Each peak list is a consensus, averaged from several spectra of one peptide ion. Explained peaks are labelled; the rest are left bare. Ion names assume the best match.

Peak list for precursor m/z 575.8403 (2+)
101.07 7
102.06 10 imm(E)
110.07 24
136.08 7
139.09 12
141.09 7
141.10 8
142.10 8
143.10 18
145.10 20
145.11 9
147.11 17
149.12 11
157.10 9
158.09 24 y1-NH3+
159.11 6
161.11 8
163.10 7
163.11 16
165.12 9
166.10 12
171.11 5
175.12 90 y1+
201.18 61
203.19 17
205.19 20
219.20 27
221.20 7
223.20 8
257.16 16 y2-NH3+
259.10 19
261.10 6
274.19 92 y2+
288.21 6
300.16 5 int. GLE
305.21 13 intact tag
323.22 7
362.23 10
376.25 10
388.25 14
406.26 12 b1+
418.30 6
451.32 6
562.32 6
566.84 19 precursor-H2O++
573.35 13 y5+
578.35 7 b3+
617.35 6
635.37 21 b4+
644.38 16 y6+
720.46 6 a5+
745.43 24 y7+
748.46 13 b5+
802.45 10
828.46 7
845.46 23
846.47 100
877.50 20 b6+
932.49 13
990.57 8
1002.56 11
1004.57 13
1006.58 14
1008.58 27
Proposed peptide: [iTRAQ8plex]-TTAGLEVR
Est. probability: 0.99
PTMs: an iTRAQ 8-plex tag on the N-terminus
Chemical formula: C42[13C]7H87N14[15N]O16
Calculated monoisotopic mass: 1149.6660 Da
Matched intensity: 37%

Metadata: Source organism: Escherichia coli. The fragmentation method was HCD.